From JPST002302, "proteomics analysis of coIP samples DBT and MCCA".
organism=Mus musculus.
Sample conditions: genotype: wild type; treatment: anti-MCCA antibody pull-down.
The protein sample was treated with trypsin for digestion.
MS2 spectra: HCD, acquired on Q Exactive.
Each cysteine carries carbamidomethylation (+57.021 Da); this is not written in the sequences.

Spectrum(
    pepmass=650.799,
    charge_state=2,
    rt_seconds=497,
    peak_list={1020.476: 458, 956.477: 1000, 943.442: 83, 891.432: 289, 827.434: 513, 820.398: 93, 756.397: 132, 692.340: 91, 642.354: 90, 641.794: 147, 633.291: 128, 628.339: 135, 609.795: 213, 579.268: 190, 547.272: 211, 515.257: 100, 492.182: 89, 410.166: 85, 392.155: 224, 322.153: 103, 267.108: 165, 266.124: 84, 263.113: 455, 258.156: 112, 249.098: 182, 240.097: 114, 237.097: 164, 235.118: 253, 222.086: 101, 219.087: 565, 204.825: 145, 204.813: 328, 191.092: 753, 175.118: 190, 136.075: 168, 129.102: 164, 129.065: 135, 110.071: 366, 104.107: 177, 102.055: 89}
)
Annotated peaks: y1 +R 175.118; y2 +M(+15.99) 322.153; y5 +IQE 692.340; y6 +Q 820.398; y7 +A 891.432; y8 +E 1020.476; y9++ +H 579.268; b3 +(+42.01)-THE 410.166; y2-CH4SO 258.156; y4-CH4SO 515.257; y5-CH4SO 628.339; y6-CH4SO 756.397; y7-CH4SO 827.434; y8-CH4SO 956.477; y9-CH4SO++ 547.272; b2-H2O 263.113; b3-H2O 392.155; precursor-H2O++ 641.794; E immonium 102.055; H immonium 110.071
Putative peptide: (+42.01)-THEAQIQEM(+15.99)R [highly likely, 90%]
Monoisotopic mass: 1299.5877 Da
Cleavages seen: 7 of 9
Neutral mass: 1299.583 Da